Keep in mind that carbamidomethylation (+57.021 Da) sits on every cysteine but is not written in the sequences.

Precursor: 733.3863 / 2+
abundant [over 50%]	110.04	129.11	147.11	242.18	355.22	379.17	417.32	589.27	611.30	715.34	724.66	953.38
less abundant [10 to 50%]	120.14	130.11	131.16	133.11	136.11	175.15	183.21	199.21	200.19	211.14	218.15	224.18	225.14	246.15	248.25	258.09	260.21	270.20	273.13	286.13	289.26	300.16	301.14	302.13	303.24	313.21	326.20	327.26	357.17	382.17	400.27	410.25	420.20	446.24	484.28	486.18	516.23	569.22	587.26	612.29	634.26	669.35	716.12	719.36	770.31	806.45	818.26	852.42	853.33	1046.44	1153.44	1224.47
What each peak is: 242.18: b2 | 724.66: parent-H2O^2 | 147.11: y1 | 129.11: y1-H2O | 953.38: y8 | 1224.47: y11 | 806.45: y7 | 225.14: b2-NH3 | 258.09: y2-H2O | 224.18: b2-H2O | 313.21: b3 | 634.26: y5 | 382.17: b4-H2O | 120.14: immonium F | 400.27: b4
Rank 1: IQASLFTASDREK (very high, 99%)
Modified residues: none
Molecular formula: C63H104N18O22
Monoisotopic mass: 1464.7573 Da
Precursor error: +0.5 ppm
Share of listed intensity explained: 26%
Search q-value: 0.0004
Stretches of unproven order: I1-Q2, T7-A8, S9-E12

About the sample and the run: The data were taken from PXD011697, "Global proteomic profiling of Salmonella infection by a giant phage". Material from Salmonella phage SPN3US was analysed. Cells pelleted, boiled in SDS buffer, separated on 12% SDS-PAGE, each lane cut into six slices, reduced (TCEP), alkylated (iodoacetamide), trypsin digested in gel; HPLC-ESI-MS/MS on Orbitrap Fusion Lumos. Experimental condition: material: cells; medium: M9CA medium with glucose. The sample was digested using trypsin. The mass spectrometer used for acquisition was Orbitrap Fusion Lumos. MS2 resolution: low (0.5 m/z tolerance).